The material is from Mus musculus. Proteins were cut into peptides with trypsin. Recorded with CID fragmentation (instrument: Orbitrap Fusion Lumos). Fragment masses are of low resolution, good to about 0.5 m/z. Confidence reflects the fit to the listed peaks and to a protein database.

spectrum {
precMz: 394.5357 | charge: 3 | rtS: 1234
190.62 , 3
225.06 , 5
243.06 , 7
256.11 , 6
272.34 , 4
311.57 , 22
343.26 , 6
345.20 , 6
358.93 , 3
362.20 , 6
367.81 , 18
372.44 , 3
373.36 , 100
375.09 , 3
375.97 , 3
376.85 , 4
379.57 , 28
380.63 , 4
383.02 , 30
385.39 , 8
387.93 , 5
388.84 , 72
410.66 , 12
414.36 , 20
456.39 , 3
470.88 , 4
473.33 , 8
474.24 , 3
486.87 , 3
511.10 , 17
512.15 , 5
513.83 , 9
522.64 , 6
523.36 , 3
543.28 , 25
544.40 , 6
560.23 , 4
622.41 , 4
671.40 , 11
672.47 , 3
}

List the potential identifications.
- [TMT6plex]-IAEQMHSH	99%

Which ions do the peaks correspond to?
243.06  y(2)
511.10  y(4)
256.11  y(4)^2
343.26  b(1)
414.36  b(2)
543.28  b(3)
671.40  b(4)
513.83  b(7)^2
225.06  y(2)-H2O
362.20  y(3)-H2O
311.57  y(5)-NH3^2 or y(5)-H2O^2
388.84  precursor-H2O^3
512.15  y(4) 13C
544.40  b(3) 13C
672.47  b(4) 13C

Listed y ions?
y2 and y4.

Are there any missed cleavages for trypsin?
Zero.

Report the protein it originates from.
ATP-dependent 6-phosphofructokinase, platelet type (Pfkp, Q9WUA3), residues 490 to 497.

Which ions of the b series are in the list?
b1, b2, b3, b4 and b7.